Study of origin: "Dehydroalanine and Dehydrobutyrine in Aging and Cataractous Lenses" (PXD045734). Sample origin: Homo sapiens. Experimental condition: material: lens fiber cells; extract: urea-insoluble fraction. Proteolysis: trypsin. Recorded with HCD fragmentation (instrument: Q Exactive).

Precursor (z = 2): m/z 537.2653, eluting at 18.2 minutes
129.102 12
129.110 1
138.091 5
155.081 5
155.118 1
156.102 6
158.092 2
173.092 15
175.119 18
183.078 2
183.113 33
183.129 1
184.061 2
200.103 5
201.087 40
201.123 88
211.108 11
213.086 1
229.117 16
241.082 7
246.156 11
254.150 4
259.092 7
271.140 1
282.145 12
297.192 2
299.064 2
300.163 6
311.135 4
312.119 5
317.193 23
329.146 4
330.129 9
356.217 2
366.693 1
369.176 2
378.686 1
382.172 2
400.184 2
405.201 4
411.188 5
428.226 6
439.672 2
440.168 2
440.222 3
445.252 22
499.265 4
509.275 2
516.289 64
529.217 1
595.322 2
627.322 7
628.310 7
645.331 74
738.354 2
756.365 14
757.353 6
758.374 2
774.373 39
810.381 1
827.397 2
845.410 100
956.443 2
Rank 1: EVAEEAQAAR [99%]
PTMs: none
Theoretical neutral mass: 1072.5149 Da
Mass error: +1.1 ppm
Intensity explained: 86%
Bonds covered: 8 of 9
From protein: Periaxin (PRX, Q9BXM0)
Residues: 197-206
Taxon: Homo sapiens
Neutral mass: 1072.516 Da
Order not shown by the fragments: E1-V2
Explained peaks:
129.102 12 unassigned
129.110 1 unassigned
138.091 5 unassigned
155.081 5 unassigned
155.118 1 unassigned
156.102 6 unassigned
158.092 2 y1-NH3
173.092 15 internal AE-CO
175.119 18 y1
183.078 2 internal AE-H2O
183.113 33 unassigned
183.129 1 unassigned
184.061 2 unassigned
200.103 5 internal AQ
201.087 40 internal AE
201.123 88 a2
211.108 11 b2-H2O
213.086 1 unassigned
229.117 16 b2
241.082 7 internal EE-H2O
246.156 11 y2
254.150 4 unassigned
259.092 7 internal EE
271.140 1 internal AQA
282.145 12 b3-H2O
297.192 2 unassigned
299.064 2 unassigned
300.163 6 y3-NH3
311.135 4 internal EAQ-H2O
312.119 5 internal AEE-H2O
317.193 23 y3
329.146 4 internal EAQ
330.129 9 internal AEE
356.217 2 unassigned
366.693 1 unassigned
369.176 2 unassigned
378.686 1 y7-H2O^2
382.172 2 unassigned
400.184 2 internal EAQA
405.201 4 unassigned
411.188 5 b4-H2O
428.226 6 y4-NH3
439.672 2 unassigned
440.168 2 unassigned
440.222 3 unassigned
445.252 22 y4
499.265 4 y5-NH3
509.275 2 unassigned
516.289 64 y5
529.217 1 unassigned
595.322 2 unassigned
627.322 7 y6-H2O
628.310 7 y6-NH3
645.331 74 y6
738.354 2 unassigned
756.365 14 y7-H2O
757.353 6 y7-NH3
758.374 2 unassigned
774.373 39 y7
810.381 1 unassigned
827.397 2 y8-H2O
845.410 100 y8
956.443 2 unassigned